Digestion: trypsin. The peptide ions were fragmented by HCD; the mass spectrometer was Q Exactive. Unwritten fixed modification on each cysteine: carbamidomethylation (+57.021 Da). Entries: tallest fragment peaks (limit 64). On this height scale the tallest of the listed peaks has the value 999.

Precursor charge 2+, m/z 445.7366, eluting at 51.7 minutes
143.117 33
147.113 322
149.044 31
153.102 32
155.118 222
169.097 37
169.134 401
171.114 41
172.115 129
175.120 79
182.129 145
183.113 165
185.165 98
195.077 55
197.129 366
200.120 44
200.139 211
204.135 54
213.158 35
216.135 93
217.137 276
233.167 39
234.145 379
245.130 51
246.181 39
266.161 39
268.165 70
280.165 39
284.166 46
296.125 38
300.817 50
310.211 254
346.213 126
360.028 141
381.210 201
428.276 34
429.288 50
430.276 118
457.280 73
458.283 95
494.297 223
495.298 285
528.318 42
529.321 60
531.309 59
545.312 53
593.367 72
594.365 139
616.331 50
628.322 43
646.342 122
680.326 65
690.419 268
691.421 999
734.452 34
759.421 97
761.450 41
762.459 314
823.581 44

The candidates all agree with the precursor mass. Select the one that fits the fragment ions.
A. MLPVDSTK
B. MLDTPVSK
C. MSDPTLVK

Pick B, MLDTPVSK. Count of matched b and y ions: 4 for A, 7 for B and 3 for C.

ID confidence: 98%
Peak labels:
y1: 147.113
y2-H2O: 216.135
a2: 217.137
y2: 234.145
b2: 245.130
y5(2+): 266.161
y5: 531.309
y6-H2O: 628.322
y6: 646.342
y7: 759.421